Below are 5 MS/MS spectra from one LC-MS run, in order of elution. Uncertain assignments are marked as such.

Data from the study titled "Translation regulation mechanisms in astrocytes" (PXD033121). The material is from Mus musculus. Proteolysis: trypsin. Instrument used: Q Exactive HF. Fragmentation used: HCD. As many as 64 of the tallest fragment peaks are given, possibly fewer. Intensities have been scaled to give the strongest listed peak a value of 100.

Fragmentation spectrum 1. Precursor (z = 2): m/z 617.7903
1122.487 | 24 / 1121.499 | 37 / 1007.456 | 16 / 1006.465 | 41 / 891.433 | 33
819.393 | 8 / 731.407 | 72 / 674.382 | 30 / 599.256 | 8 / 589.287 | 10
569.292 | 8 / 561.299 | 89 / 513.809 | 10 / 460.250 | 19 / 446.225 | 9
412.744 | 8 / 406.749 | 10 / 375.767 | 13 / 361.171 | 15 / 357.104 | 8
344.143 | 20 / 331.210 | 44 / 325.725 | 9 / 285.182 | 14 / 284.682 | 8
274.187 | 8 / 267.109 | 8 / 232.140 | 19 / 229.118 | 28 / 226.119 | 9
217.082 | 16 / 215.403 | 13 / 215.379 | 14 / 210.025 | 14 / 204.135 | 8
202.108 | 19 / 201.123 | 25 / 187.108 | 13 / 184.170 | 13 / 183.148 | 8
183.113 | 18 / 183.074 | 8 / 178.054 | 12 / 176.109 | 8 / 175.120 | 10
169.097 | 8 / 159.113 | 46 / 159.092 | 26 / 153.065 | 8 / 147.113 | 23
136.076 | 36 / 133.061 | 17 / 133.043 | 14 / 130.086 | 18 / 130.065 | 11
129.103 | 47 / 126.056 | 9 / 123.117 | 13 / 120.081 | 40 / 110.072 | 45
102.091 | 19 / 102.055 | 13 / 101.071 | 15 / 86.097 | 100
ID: LDDC[+57.0215]GLTE[+57.0215]VR 70%
What each peak is:
1122.487 | 24 ? / 1121.499 | 37 y9 / 1007.456 | 16 ? / 1006.465 | 41 y8 / 891.433 | 33 y7
819.393 | 8 ? / 731.407 | 72 y6 / 674.382 | 30 y5 / 599.256 | 8 ? / 589.287 | 10 ?
569.292 | 8 ? / 561.299 | 89 y4 / 513.809 | 10 ? / 460.250 | 19 y3 / 446.225 | 9 y7^2
412.744 | 8 ? / 406.749 | 10 ? / 375.767 | 13 ? / 361.171 | 15 ? / 357.104 | 8 ?
344.143 | 20 b3 / 331.210 | 44 ? / 325.725 | 9 ? / 285.182 | 14 ? / 284.682 | 8 ?
274.187 | 8 y2 / 267.109 | 8 ? / 232.140 | 19 ? / 229.118 | 28 b2 / 226.119 | 9 ?
217.082 | 16 ? / 215.403 | 13 ? / 215.379 | 14 ? / 210.025 | 14 ? / 204.135 | 8 ?
202.108 | 19 ? / 201.123 | 25 a2 / 187.108 | 13 ? / 184.170 | 13 ? / 183.148 | 8 ?
183.113 | 18 ? / 183.074 | 8 ? / 178.054 | 12 ? / 176.109 | 8 ? / 175.120 | 10 y1
169.097 | 8 ? / 159.113 | 46 ? / 159.092 | 26 ? / 153.065 | 8 ? / 147.113 | 23 ?
136.076 | 36 ? / 133.061 | 17 ? / 133.043 | 14 imm. C(cam) / 130.086 | 18 ? / 130.065 | 11 ?
129.103 | 47 ? / 126.056 | 9 ? / 123.117 | 13 ? / 120.081 | 40 ? / 110.072 | 45 ?
102.091 | 19 ? / 102.055 | 13 ? / 101.071 | 15 ? / 86.097 | 100 imm. L/I

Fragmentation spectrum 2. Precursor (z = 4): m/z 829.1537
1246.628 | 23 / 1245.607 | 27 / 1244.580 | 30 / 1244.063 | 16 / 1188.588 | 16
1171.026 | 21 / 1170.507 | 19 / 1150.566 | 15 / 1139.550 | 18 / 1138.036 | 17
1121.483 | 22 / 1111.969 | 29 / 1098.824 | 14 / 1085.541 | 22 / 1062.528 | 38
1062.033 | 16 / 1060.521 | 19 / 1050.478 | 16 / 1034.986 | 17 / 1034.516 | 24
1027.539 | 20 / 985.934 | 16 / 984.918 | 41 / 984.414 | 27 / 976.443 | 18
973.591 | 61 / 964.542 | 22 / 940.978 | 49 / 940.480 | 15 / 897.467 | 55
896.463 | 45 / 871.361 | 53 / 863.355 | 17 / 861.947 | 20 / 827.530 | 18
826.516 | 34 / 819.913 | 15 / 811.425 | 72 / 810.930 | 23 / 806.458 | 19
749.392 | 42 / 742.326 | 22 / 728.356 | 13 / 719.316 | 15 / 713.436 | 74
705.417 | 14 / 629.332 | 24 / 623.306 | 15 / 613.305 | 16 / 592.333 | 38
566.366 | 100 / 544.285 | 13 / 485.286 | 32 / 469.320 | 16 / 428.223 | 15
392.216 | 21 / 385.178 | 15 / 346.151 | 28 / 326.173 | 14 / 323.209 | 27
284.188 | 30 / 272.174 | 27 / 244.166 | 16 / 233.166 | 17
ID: ESKYGPPC[+57.0215]PPC[+57.0215]PAPEFEGGPSVFLFPPKPK 60%
What each peak is:
1246.628 | 23 ? / 1245.607 | 27 ? / 1244.580 | 30 ? / 1244.063 | 16 ? / 1188.588 | 16 ?
1171.026 | 21 b22^2 / 1170.507 | 19 ? / 1150.566 | 15 ? / 1139.550 | 18 ? / 1138.036 | 17 ?
1121.483 | 22 b21^2 / 1111.969 | 29 ? / 1098.824 | 14 ? / 1085.541 | 22 ? / 1062.528 | 38 ?
1062.033 | 16 ? / 1060.521 | 19 ? / 1050.478 | 16 ? / 1034.986 | 17 ? / 1034.516 | 24 ?
1027.539 | 20 ? / 985.934 | 16 ? / 984.918 | 41 ? / 984.414 | 27 ? / 976.443 | 18 ?
973.591 | 61 y8 / 964.542 | 22 ? / 940.978 | 49 ? / 940.480 | 15 ? / 897.467 | 55 ?
896.463 | 45 ? / 871.361 | 53 ? / 863.355 | 17 ? / 861.947 | 20 ? / 827.530 | 18 ?
826.516 | 34 y7 / 819.913 | 15 ? / 811.425 | 72 ? / 810.930 | 23 ? / 806.458 | 19 ?
749.392 | 42 ? / 742.326 | 22 ? / 728.356 | 13 ? / 719.316 | 15 ? / 713.436 | 74 y6
705.417 | 14 ? / 629.332 | 24 ? / 623.306 | 15 ? / 613.305 | 16 ? / 592.333 | 38 ?
566.366 | 100 y5 / 544.285 | 13 ? / 485.286 | 32 ? / 469.320 | 16 y4 / 428.223 | 15 ?
392.216 | 21 ? / 385.178 | 15 ? / 346.151 | 28 ? / 326.173 | 14 ? / 323.209 | 27 int PPK
284.188 | 30 ? / 272.174 | 27 ? / 244.166 | 16 y2 / 233.166 | 17 ?

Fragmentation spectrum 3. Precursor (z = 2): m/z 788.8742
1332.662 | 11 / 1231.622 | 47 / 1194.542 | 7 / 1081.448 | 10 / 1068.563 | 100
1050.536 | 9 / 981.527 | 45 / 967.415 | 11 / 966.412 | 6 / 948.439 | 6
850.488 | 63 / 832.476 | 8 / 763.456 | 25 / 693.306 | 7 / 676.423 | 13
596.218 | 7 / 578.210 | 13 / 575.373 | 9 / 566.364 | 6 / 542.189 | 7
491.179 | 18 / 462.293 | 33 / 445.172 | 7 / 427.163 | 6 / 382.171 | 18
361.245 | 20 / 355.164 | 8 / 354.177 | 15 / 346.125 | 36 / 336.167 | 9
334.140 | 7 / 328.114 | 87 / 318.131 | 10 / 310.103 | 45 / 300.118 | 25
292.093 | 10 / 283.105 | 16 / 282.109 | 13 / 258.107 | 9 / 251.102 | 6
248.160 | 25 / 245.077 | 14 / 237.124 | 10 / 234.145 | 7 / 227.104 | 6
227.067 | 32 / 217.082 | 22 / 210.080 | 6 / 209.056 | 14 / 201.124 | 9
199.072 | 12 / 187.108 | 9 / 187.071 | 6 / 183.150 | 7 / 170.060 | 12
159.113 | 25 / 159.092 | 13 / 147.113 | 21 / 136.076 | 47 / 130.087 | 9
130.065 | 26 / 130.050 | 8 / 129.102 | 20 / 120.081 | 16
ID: [+42.0106]-DSTYSMSSTLTLTK 90%
Bonds covered: 12 of 13; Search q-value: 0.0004; Order taken from the database: D1-S2
What each peak is:
1332.662 | 11 y12 / 1231.622 | 47 y11 / 1194.542 | 7 ? / 1081.448 | 10 ? / 1068.563 | 100 y10
1050.536 | 9 ? / 981.527 | 45 y9 / 967.415 | 11 ? / 966.412 | 6 ? / 948.439 | 6 ?
850.488 | 63 y8 / 832.476 | 8 y8-H2O / 763.456 | 25 y7 / 693.306 | 7 ? / 676.423 | 13 y6
596.218 | 7 b5 / 578.210 | 13 b5-H2O / 575.373 | 9 y5 / 566.364 | 6 ? / 542.189 | 7 ?
491.179 | 18 b4-H2O / 462.293 | 33 y4 / 445.172 | 7 ? / 427.163 | 6 ? / 382.171 | 18 ?
361.245 | 20 y3 / 355.164 | 8 ? / 354.177 | 15 ? / 346.125 | 36 b3 / 336.167 | 9 ?
334.140 | 7 ? / 328.114 | 87 b3-H2O / 318.131 | 10 a3 / 310.103 | 45 ? / 300.118 | 25 ?
292.093 | 10 ? / 283.105 | 16 ? / 282.109 | 13 ? / 258.107 | 9 ? / 251.102 | 6 int YS
248.160 | 25 y2 / 245.077 | 14 b2 / 237.124 | 10 ? / 234.145 | 7 ? / 227.104 | 6 ?
227.067 | 32 b2-H2O / 217.082 | 22 a2 / 210.080 | 6 ? / 209.056 | 14 ? / 201.124 | 9 ?
199.072 | 12 ? / 187.108 | 9 ? / 187.071 | 6 ? / 183.150 | 7 ? / 170.060 | 12 ?
159.113 | 25 ? / 159.092 | 13 ? / 147.113 | 21 y1 / 136.076 | 47 imm. Y / 130.087 | 9 y1-NH3
130.065 | 26 ? / 130.050 | 8 a1 / 129.102 | 20 y1-H2O / 120.081 | 16 ?

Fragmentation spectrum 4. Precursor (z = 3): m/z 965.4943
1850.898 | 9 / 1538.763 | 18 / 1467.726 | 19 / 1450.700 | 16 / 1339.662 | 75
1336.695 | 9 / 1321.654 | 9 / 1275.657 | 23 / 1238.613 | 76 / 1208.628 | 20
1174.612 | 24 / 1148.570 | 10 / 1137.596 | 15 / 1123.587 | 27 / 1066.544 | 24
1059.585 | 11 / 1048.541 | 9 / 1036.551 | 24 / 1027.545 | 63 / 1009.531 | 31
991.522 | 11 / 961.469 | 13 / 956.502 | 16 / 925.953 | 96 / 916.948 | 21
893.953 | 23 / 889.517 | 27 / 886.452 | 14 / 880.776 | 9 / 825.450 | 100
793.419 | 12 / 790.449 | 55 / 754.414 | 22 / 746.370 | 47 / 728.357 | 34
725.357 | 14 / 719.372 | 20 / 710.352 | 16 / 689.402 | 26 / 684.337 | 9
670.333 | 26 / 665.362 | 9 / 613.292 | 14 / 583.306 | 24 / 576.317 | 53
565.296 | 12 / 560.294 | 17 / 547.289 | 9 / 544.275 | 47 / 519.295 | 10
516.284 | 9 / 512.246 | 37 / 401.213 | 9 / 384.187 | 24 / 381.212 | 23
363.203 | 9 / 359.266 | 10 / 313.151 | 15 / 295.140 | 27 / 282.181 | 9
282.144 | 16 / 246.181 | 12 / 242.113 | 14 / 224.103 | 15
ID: [+27.9949]-ANIRNMSVIAHVDHGKSTLTDSLVC[+57.0215]K 20%; alternatively QPSASKDQPLAVDRVPGPSNGPQHAQGR 10%
What each peak is for the leading candidate:
1850.898 | 9 y17-NH3 / 1538.763 | 18 ? / 1467.726 | 19 ? / 1450.700 | 16 ? / 1339.662 | 75 ?
1336.695 | 9 ? / 1321.654 | 9 ? / 1275.657 | 23 y23-H2O^2 / 1238.613 | 76 ? / 1208.628 | 20 ?
1174.612 | 24 ? / 1148.570 | 10 ? / 1137.596 | 15 ? / 1123.587 | 27 y10 / 1066.544 | 24 ?
1059.585 | 11 ? / 1048.541 | 9 ? / 1036.551 | 24 y9 / 1027.545 | 63 b9 / 1009.531 | 31 b9-H2O
991.522 | 11 ? / 961.469 | 13 ? / 956.502 | 16 ? / 925.953 | 96 y17-NH3^2 / 916.948 | 21 ?
893.953 | 23 ? / 889.517 | 27 ? / 886.452 | 14 b16^2 / 880.776 | 9 ? / 825.450 | 100 ?
793.419 | 12 ? / 790.449 | 55 ? / 754.414 | 22 ? / 746.370 | 47 ? / 728.357 | 34 b6
725.357 | 14 b13^2 / 719.372 | 20 ? / 710.352 | 16 b6-H2O / 689.402 | 26 ? / 684.337 | 9 ?
670.333 | 26 ? / 665.362 | 9 ? / 613.292 | 14 ? / 583.306 | 24 ? / 576.317 | 53 ?
565.296 | 12 ? / 560.294 | 17 ? / 547.289 | 9 ? / 544.275 | 47 ? / 519.295 | 10 y4
516.284 | 9 ? / 512.246 | 37 ? / 401.213 | 9 ? / 384.187 | 24 ? / 381.212 | 23 ?
363.203 | 9 ? / 359.266 | 10 ? / 313.151 | 15 ? / 295.140 | 27 ? / 282.181 | 9 ?
282.144 | 16 ? / 246.181 | 12 ? / 242.113 | 14 ? / 224.103 | 15 ?

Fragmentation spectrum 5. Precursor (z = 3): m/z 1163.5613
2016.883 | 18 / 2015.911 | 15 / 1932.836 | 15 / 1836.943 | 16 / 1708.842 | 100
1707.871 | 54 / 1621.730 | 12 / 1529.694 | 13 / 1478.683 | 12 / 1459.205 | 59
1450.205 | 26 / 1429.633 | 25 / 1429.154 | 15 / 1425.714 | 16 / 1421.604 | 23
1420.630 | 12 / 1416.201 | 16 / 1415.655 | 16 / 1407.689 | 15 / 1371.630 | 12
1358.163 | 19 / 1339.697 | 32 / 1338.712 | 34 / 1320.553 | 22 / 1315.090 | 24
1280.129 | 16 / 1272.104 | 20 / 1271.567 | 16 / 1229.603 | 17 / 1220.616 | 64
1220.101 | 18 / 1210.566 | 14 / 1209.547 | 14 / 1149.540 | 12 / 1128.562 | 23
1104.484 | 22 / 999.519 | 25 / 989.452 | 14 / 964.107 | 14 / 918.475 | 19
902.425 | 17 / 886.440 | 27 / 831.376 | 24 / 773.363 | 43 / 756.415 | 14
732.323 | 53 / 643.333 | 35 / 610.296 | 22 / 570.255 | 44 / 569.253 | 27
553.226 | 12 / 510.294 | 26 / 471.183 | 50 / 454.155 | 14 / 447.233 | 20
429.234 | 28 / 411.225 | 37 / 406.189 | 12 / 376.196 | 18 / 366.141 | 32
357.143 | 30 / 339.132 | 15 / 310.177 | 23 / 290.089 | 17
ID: AILTVDKSSSTAYMELRSLTSEDSAVYYC[+57.0215]AR via the M+1 peak 90%
Bonds covered: 11 of 30; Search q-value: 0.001; Order taken from the database: I2-R17, S18-L19, S21-E22, C29-R31
What each peak is:
2016.883 | 18 ? / 2015.911 | 15 ? / 1932.836 | 15 ? / 1836.943 | 16 ? / 1708.842 | 100 y30^2
1707.871 | 54 ? / 1621.730 | 12 y14 / 1529.694 | 13 ? / 1478.683 | 12 ? / 1459.205 | 59 ?
1450.205 | 26 ? / 1429.633 | 25 y25-NH3^2 / 1429.154 | 15 y25-H2O^2 / 1425.714 | 16 ? / 1421.604 | 23 y12
1420.630 | 12 ? / 1416.201 | 16 ? / 1415.655 | 16 ? / 1407.689 | 15 ? / 1371.630 | 12 ?
1358.163 | 19 ? / 1339.697 | 32 ? / 1338.712 | 34 ? / 1320.553 | 22 y11 / 1315.090 | 24 ?
1280.129 | 16 ? / 1272.104 | 20 ? / 1271.567 | 16 ? / 1229.603 | 17 ? / 1220.616 | 64 ?
1220.101 | 18 ? / 1210.566 | 14 ? / 1209.547 | 14 ? / 1149.540 | 12 ? / 1128.562 | 23 ?
1104.484 | 22 y9 / 999.519 | 25 ? / 989.452 | 14 y8 / 964.107 | 14 ? / 918.475 | 19 ?
902.425 | 17 y7 / 886.440 | 27 ? / 831.376 | 24 y6 / 773.363 | 43 ? / 756.415 | 14 ?
732.323 | 53 y5 / 643.333 | 35 ? / 610.296 | 22 ? / 570.255 | 44 y4 M+1 / 569.253 | 27 y4
553.226 | 12 ? / 510.294 | 26 ? / 471.183 | 50 ? / 454.155 | 14 ? / 447.233 | 20 ?
429.234 | 28 int LTVD / 411.225 | 37 ? / 406.189 | 12 y3 / 376.196 | 18 ? / 366.141 | 32 ?
357.143 | 30 ? / 339.132 | 15 ? / 310.177 | 23 ? / 290.089 | 17 ?